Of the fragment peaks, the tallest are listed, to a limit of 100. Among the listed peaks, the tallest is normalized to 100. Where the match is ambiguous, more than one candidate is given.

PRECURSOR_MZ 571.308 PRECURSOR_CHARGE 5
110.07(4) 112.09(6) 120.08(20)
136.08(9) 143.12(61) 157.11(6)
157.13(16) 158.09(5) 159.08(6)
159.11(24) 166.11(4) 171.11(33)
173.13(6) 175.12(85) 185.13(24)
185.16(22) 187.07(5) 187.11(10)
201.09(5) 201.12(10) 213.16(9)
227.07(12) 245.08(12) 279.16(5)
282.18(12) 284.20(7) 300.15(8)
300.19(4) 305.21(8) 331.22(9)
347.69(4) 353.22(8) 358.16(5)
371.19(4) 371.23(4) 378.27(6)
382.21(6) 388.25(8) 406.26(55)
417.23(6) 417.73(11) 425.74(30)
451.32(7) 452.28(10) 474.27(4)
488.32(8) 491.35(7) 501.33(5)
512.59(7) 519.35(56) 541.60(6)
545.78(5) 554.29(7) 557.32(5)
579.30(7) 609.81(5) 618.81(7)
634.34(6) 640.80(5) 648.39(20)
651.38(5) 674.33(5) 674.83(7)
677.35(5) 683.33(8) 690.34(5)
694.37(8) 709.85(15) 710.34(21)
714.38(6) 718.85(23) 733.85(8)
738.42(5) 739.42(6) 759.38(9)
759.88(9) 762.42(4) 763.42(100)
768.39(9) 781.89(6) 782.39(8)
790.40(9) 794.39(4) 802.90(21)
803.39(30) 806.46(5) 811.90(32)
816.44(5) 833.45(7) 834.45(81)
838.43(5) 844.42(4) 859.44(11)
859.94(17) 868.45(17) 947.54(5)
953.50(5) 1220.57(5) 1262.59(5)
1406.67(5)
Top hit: [TMTpro]-TIEDAIAVLSVAEEAADRHPERR, 0.99
Modifications: a TMTpro tag on the N-terminus; Chemical formula: C115[13C]7H203N35[15N]2O41; Share of listed intensity explained: 85%; Bonds covered: 18 of 22; Source protein: Coiled-coil domain-containing protein 124 (CCDC124, Q96CT7)
Labelled peaks: 110.07 = imm H, 112.09 = imm R-NH3, 143.12 = internal-AV-CO, 157.11 = y1-H2O, 157.13 = internal-AI-CO, 158.09 = y1-NH3, 159.08 = internal-DA-CO, 159.11 = internal-SV-CO, 166.11 = y2(2+), 171.11 = internal-AV, 173.13 = internal-LS-CO, 175.12 = y1, 185.13 = internal-AI, 185.16 = internal-VL-CO, 187.07 = internal-DA, 187.11 = internal-SV, 201.09 = internal-AE, 201.12 = internal-LS, 213.16 = internal-VL, 227.07 = internal-ED-H2O, 245.08 = internal-ED, 279.16 = y4(2+), 282.18 = internal-VLS-H2O, 284.20 = internal-IAV, 300.15 = internal-DAI, 300.19 = internal-VLS, 305.21 = whole tag, 331.22 = y2, 347.69 = y5(2+), 358.16 = internal-IED, 371.19 = internal-DAIA, 371.23 = internal-AVLS, 378.27 = a1, 406.26 = b1, 417.23 = y6-NH3(2+), 425.74 = y6(2+), 491.35 = a2, 501.33 = b2-H2O, 512.59 = y13(3+), 519.35 = b2, 541.60 = y14(3+), 545.78 = y9-NH3(2+), 554.29 = y9(2+), 557.32 = y4, 579.30 = y15(3+), 609.81 = y10-H2O(2+), 618.81 = y10(2+), 648.39 = b3, 674.33 = y11-H2O(2+), 674.83 = y11-NH3(2+), 677.35 = y5-NH3, 683.33 = y11(2+), 694.37 = y5, 709.85 = y12-H2O(2+), 710.34 = y12-NH3(2+), 718.85 = y12(2+), 759.38 = y13-H2O(2+), 759.88 = y13-NH3(2+), 763.42 = b4, 768.39 = y13(2+), 802.90 = y14-H2O(2+), 803.39 = y14-NH3(2+), 806.46 = a5, 811.90 = y14(2+), 833.45 = y6-NH3, 834.45 = b5, 859.44 = y15-H2O(2+), 859.94 = y15-NH3(2+), 868.45 = y15(2+), 947.54 = b6, 953.50 = y17(2+)

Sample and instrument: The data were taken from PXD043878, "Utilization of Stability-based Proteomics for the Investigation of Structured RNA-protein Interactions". The specimen is from Homo sapiens. Proteins were proteolysed with trypsin. Which instrument and fragmentation? Orbitrap Exploris 480 and HCD.